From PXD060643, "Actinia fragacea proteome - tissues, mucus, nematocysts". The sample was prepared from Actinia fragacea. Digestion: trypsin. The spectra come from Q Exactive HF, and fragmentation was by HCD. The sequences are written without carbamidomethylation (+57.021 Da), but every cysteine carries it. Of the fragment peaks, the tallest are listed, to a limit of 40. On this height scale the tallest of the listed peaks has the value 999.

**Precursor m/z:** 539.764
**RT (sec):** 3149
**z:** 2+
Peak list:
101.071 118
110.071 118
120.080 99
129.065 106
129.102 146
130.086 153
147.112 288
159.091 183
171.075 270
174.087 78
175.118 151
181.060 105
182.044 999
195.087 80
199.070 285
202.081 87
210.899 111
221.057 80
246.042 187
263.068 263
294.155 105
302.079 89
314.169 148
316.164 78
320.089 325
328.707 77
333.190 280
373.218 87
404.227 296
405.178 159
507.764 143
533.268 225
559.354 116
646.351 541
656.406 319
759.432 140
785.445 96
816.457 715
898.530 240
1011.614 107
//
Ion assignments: 147.112 y1 +K, 333.190 y2 +W, 404.227 y3 +A, 533.268 y4 +E, 646.351 y5 +L, 759.432 y6 +I, 816.457 y7 +G, 263.068 b2 +DM[+15.9949], 320.089 b3 +G, 129.102 y1-18, 130.086 y1-17, 316.164 y2-17, 199.070 b2-64, 302.079 b3-18, 507.764 precursor-64^2, 314.169 internal-LEA, 159.091 imm(W)
Proposed peptide: DM[+15.9949]GILEAWK (secure)
PTMs: oxidation on M2 | Chemical formula: C48H75N11O15S | Intensity explained: 52% | Termini: one end was not made by the enzyme | Residues the ladder does not order: D1-M2